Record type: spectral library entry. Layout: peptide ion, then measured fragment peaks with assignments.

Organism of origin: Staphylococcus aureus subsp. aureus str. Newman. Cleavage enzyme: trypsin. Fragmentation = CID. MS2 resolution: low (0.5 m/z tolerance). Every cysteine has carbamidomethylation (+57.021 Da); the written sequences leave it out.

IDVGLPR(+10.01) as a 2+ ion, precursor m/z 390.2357
157.13 [1]
183.04 [7]
201.08 [10] a2
229.04 [40] b2
276.13 [10] y5++
282.15 [15] y2
300.05 [3] a3
318.38 [1]
328.16 [19] b3
356.26 [2]
357.28 [1]
367.22 [4] b4-H2O
372.30 [1]
373.24 [1]
374.62 [1]
381.16 [13] precursor-H2O++
395.25 [4] y3
452.28 [59] y4
470.27 [2]
480.34 [3] b5-H2O
498.28 [6] b5
550.54 [2]
551.39 [100] y5
666.39 [15] y6
Estimated confidence: firm

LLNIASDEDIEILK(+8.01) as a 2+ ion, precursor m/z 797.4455
301.28 [3]
341.23 [19] b3
367.21 [3]
381.34 [4] y3
395.26 [4]
412.27 [5]
426.37 [13] a4
440.18 [3]
442.25 [3]
454.25 [12] b4
480.29 [8]
481.38 [3]
497.48 [5] a5
508.40 [11] b5-NH3
509.41 [3] b5-NH3 13C
510.47 [13] y4
525.46 [13] b5
526.43 [5] b5 13C
537.44 [3]
571.34 [3]
594.52 [4] b6-H2O
595.43 [4] b6-NH3
596.39 [3]
612.37 [4] b6
614.51 [4]
623.55 [8] y5
624.45 [9]
642.43 [9]
672.38 [4]
675.59 [13] y12-H2O++
678.57 [5]
684.56 [12] y12++
691.67 [4]
726.82 [3]
728.66 [3]
735.74 [4]
738.55 [9] y6
739.56 [3] y6 13C
741.30 [5]
744.68 [3]
745.90 [5]
762.14 [4]
762.91 [4]
769.61 [3]
770.77 [7]
771.73 [4]
775.37 [3]
776.51 [4]
779.36 [9]
780.25 [13]
785.78 [9]
788.79 [8]
839.48 [3] b8-NH3
849.41 [3]
867.57 [14] y7
868.66 [4] y7 13C
871.11 [3]
919.65 [4]
953.59 [30] b9-H2O
971.38 [7]
982.63 [22] y8
983.56 [11] y8 13C
988.80 [4]
1015.41 [3]
1024.70 [11]
1032.57 [4]
1033.55 [10]
1034.64 [6]
1051.75 [4]
1057.43 [6]
1058.30 [3]
1067.61 [5] b10-NH3
1069.62 [98] y9
1070.60 [36] y9 13C
1084.67 [5] b10
1090.91 [3]
1102.57 [3]
1122.72 [10] y10-H2O
1123.71 [4]
1137.69 [3]
1139.84 [5]
1140.67 [100] y10
1141.67 [48] y10 13C
1146.00 [5]
1146.75 [4]
1213.75 [5] b11
1214.67 [4] b11 13C
1253.77 [16] y11
1254.88 [7] y11 13C
1292.92 [4]
1293.73 [4]
1294.78 [3]
1309.68 [3] b12-NH3
1326.80 [7] b12
1327.83 [4] b12 13C
1364.85 [9]
1367.78 [11] y12
1368.81 [8] y12 13C
1439.89 [3] b13
1440.95 [4]
Estimated confidence: firm

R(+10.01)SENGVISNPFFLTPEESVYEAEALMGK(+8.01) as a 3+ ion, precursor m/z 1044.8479
579.97 [8]
606.52 [9] b11++
671.39 [7]
680.25 [15]
681.39 [6]
686.71 [5]
687.47 [10]
708.45 [6]
721.90 [6]
727.72 [10]
736.25 [10]
737.05 [9]
764.36 [9]
765.12 [11]
766.51 [12] b7
769.31 [14]
772.90 [7]
773.55 [5]
778.27 [24]
781.15 [33] y14++
786.76 [11]
787.45 [21]
799.39 [5]
812.98 [6]
831.82 [11] y15++
833.61 [9]
839.65 [6]
856.53 [7] y8
857.48 [6]
920.16 [6]
922.69 [6]
924.18 [8]
935.56 [7]
947.21 [6]
952.47 [7]
967.54 [14] b9
968.50 [16]
969.62 [6]
973.79 [16]
974.70 [100]
985.04 [5]
999.45 [6]
1008.28 [7] b18++
1018.95 [15]
1019.65 [23] y9
1020.64 [12] y9 13C
1024.18 [12]
1026.85 [10]
1027.64 [11]
1083.71 [9] y19++
1084.64 [8]
1087.26 [5]
1088.27 [9]
1118.65 [7] y10
1119.67 [7]
1121.04 [5]
1130.75 [6]
1139.74 [5]
1144.90 [12]
1156.30 [7]
1161.12 [7]
1188.47 [6]
1194.61 [6]
1195.77 [6]
1198.24 [7]
1201.62 [6]
1203.98 [8]
1204.72 [8]
1205.74 [9] y11
1206.75 [11]
1211.89 [7]
1212.73 [8]
1216.41 [6]
1230.77 [8]
1239.21 [6] b22++
1246.19 [6]
1269.61 [11]
1284.11 [10]
1295.01 [6]
1296.08 [6]
1304.31 [16]
1317.74 [6] y12-NH3
1339.57 [16]
1358.72 [8] b12
1359.81 [10]
1387.29 [9]
1388.19 [14]
1396.71 [10]
1461.61 [36] b26++
1462.41 [11]
1471.86 [10] b13
1472.85 [9] b13 13C
1560.82 [47] y14
1561.83 [65]
1562.85 [23]
1572.94 [15] b14
1573.85 [21]
1574.90 [10]
1661.90 [9] y15
1662.97 [10] y15 13C
Estimated confidence: firm

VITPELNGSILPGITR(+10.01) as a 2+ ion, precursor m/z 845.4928
286.11 [1]
314.17 [2] b3
340.25 [2]
454.28 [1]
552.61 [3]
553.34 [46] y5
554.38 [6] y5 13C
590.63 [1]
596.44 [1]
635.33 [2]
653.42 [4] b6
654.42 [2] b6 13C
665.65 [1]
666.46 [16] y6
667.50 [4] y6 13C
680.15 [11] y13-H2O++
680.82 [3]
689.09 [100] y13++
689.86 [2]
722.31 [1]
730.68 [10] y14-H2O++
731.46 [3]
739.59 [61] y14++
740.51 [2]
741.61 [1]
745.26 [1]
750.55 [4] b7-NH3
767.14 [7]
768.33 [1]
779.54 [7] y7
780.65 [2] y7 13C
784.37 [3]
794.44 [2]
798.42 [1]
802.49 [4]
807.65 [3]
812.43 [2]
821.43 [1]
823.52 [2]
824.67 [6]
825.74 [1]
827.82 [6]
828.59 [3]
834.29 [1]
836.70 [3] precursor-H2O++
866.58 [4] y8
867.74 [2] y8 13C
875.57 [1]
893.64 [1]
894.53 [1]
905.40 [2]
911.46 [2]
923.59 [12] y9
924.57 [3] y9 13C
925.77 [2]
926.79 [1]
950.61 [1]
976.36 [1]
979.72 [1]
988.91 [1]
989.74 [2]
998.84 [1]
1006.67 [4] b10-H2O
1007.65 [4]
1008.58 [1]
1015.83 [1]
1018.55 [1]
1024.60 [7] b10
1025.67 [3] b10 13C
1026.60 [2]
1033.40 [3]
1037.67 [11] y10
1038.65 [5] y10 13C
1052.90 [3]
1060.84 [3]
1063.52 [1]
1074.75 [1]
1088.18 [1]
1096.28 [5]
1111.76 [1]
1119.76 [7] b11-H2O
1120.74 [6]
1137.66 [16] b11
1138.67 [11] b11 13C
1140.36 [1]
1150.66 [4] y11
1151.75 [2] y11 13C
1186.52 [2]
1216.98 [1]
1279.80 [2]
1376.87 [11] y13
1377.90 [6] y13 13C
1404.74 [1]
1405.73 [1]
1477.92 [2]
1478.94 [2]
Estimated confidence: firm

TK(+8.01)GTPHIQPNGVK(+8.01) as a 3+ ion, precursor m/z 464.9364
137.14 [4]
220.13 [4]
238.29 [5] b2
276.15 [5]
315.88 [7]
334.68 [3]
351.32 [3]
358.28 [4]
363.09 [3]
368.64 [2]
372.44 [6]
380.52 [3]
382.36 [5]
385.46 [4]
392.60 [4]
393.33 [4]
396.47 [3] b4
397.40 [3]
398.43 [4]
402.38 [3]
404.16 [3]
405.17 [3]
407.40 [2]
413.07 [3]
418.94 [5]
420.19 [3]
421.28 [5]
424.50 [6]
425.41 [8] y4
427.49 [4]
428.56 [6]
430.59 [3]
431.36 [15] y12+++
432.62 [6]
433.48 [7]
434.67 [5]
435.45 [3]
436.41 [6]
437.80 [9]
438.91 [2]
440.29 [2]
441.63 [6]
442.55 [5]
443.70 [8]
444.53 [5]
446.52 [14]
447.39 [32]
448.33 [3]
449.29 [10]
450.40 [17]
453.03 [19]
453.89 [5]
455.59 [42]
456.40 [24]
458.98 [3]
498.56 [3]
499.38 [20] y9++
500.04 [6]
502.28 [2]
503.23 [3]
506.51 [3]
513.69 [3]
522.46 [16] y5
523.40 [4] y5 13C
556.51 [4]
560.75 [4]
561.67 [5]
562.53 [6]
569.49 [100] y11-H2O++
570.41 [9]
572.63 [15]
573.58 [9]
574.49 [3]
578.49 [90] y11++
581.60 [16]
582.56 [9]
601.65 [3]
602.68 [3]
605.83 [4]
611.66 [5]
612.45 [3]
615.82 [3]
619.94 [7]
622.62 [3]
624.31 [3]
628.81 [3]
630.39 [6] b6
632.58 [3]
633.45 [8]
634.48 [3]
638.40 [3]
642.51 [3]
646.46 [5]
650.41 [6] y6
651.50 [3] y6 13C
652.40 [6]
685.43 [4]
757.74 [3]
763.54 [8] y7
900.67 [2] y8
Estimated confidence: firm